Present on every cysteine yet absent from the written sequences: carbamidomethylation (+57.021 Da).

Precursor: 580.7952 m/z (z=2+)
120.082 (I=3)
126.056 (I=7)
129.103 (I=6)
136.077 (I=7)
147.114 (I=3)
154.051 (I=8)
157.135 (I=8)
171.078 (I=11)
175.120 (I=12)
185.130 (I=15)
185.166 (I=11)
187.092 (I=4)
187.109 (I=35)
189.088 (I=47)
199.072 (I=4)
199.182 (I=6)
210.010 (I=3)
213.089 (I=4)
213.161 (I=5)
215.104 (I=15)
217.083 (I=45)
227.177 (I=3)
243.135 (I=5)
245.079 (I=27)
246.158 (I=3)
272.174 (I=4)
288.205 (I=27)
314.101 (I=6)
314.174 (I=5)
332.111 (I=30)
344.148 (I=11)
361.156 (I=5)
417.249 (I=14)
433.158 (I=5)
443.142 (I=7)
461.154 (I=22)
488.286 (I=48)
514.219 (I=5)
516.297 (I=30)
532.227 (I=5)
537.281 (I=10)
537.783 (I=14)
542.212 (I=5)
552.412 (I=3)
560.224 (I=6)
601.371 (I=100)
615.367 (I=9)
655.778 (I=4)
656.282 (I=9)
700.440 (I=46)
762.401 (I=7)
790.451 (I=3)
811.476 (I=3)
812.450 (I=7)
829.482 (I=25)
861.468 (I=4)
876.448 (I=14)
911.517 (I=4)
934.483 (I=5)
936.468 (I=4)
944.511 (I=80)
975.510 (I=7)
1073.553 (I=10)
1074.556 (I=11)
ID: SEDEVLAELR
Confidence: 99%
Runners-up: n/a
Molecular formula: C48H81N13O20
Calculated mass: 1159.5721 Da
Bond coverage: 9 of 9
Source protein: Transcriptional adapter 3 (TADA3, O75528)
Residues: 338-347
Species: Homo sapiens
Annotation:
120.082 (I=3) [n/a]
126.056 (I=7) [n/a]
129.103 (I=6) [n/a]
136.077 (I=7) [n/a]
147.114 (I=3) [n/a]
154.051 (I=8) [n/a]
157.135 (I=8) [internal LA-CO]
171.078 (I=11) [n/a]
175.120 (I=12) [y1]
185.130 (I=15) [internal LA]
185.166 (I=11) [internal VL-CO]
187.092 (I=4) [n/a]
187.109 (I=35) [n/a]
189.088 (I=47) [a2]
199.072 (I=4) [b2-H2O]
199.182 (I=6) [n/a]
210.010 (I=3) [n/a]
213.089 (I=4) [n/a]
213.161 (I=5) [internal VL]
215.104 (I=15) [n/a]
217.083 (I=45) [b2]
227.177 (I=3) [n/a]
243.135 (I=5) [internal EL]
245.079 (I=27) [internal ED]
246.158 (I=3) [n/a]
272.174 (I=4) [n/a]
288.205 (I=27) [y2]
314.101 (I=6) [b3-H2O]
314.174 (I=5) [internal LAE]
332.111 (I=30) [b3]
344.148 (I=11) [internal DEV]
361.156 (I=5) [n/a]
417.249 (I=14) [y3]
433.158 (I=5) [a4]
443.142 (I=7) [b4-H2O]
461.154 (I=22) [b4]
488.286 (I=48) [y4]
514.219 (I=5) [n/a]
516.297 (I=30) [n/a]
532.227 (I=5) [a5]
537.281 (I=10) [y9(2+)]
537.783 (I=14) [n/a]
542.212 (I=5) [b5-H2O]
552.412 (I=3) [n/a]
560.224 (I=6) [b5]
601.371 (I=100) [y5]
615.367 (I=9) [n/a]
655.778 (I=4) [n/a]
656.282 (I=9) [n/a]
700.440 (I=46) [y6]
762.401 (I=7) [n/a]
790.451 (I=3) [n/a]
811.476 (I=3) [y7-H2O]
812.450 (I=7) [y7-NH3]
829.482 (I=25) [y7]
861.468 (I=4) [n/a]
876.448 (I=14) [n/a]
911.517 (I=4) [n/a]
934.483 (I=5) [n/a]
936.468 (I=4) [n/a]
944.511 (I=80) [y8]
975.510 (I=7) [n/a]
1073.553 (I=10) [y9]
1074.556 (I=11) [y9 M+1]

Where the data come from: The sample material stems from Homo sapiens. Fragmentation method: HCD.